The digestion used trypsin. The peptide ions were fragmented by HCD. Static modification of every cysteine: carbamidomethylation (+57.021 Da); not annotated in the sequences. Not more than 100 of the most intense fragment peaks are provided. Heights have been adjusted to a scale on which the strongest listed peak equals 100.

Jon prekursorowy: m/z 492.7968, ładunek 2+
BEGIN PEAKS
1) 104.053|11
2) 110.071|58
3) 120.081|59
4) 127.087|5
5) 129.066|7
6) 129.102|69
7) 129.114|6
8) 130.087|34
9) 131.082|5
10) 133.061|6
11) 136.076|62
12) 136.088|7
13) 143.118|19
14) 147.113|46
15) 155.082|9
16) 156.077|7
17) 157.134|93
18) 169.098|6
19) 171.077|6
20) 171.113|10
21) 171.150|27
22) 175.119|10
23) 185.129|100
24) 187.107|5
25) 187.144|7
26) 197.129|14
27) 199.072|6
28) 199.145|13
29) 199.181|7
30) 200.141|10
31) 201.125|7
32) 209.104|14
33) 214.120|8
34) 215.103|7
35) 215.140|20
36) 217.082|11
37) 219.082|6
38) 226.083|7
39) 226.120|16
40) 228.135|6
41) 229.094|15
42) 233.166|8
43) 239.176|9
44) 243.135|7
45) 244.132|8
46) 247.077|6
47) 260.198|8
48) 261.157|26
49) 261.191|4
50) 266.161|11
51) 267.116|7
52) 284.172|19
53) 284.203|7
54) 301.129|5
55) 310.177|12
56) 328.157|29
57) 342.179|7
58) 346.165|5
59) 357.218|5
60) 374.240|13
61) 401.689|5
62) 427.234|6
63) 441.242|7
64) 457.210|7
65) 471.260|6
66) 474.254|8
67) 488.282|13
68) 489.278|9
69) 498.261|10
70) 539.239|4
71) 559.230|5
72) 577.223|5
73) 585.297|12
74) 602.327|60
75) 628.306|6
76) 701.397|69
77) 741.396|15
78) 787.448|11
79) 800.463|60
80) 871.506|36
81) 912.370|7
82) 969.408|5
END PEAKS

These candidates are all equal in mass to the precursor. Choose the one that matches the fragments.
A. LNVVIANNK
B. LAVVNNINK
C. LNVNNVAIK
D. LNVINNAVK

Candidate B. Looking at matched b and y ions, we get 4 for A, 9 for B, 5 for C and 3 for D.

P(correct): 99%
Interpreted peaks:
b2	185.129
a2	157.134
y6	701.397
y1-H2O	129.102
y5	602.327
y7	800.463
y1	147.113
y8	871.506
y1-NH3	130.087
int. VV-CO	171.150
y2	261.157
int. AV-CO	143.118
int. NN	229.094
y4	488.282
y3	374.240
int. VV	199.145
y5-NH3	585.297
int. AV	171.113
int. NI-CO	200.141
int. VN	214.120
y2-NH3	244.132
int. NNI	342.179
y4-NH3	471.260
int. VVNN	427.234
int. NI	228.135
y3-NH3	357.218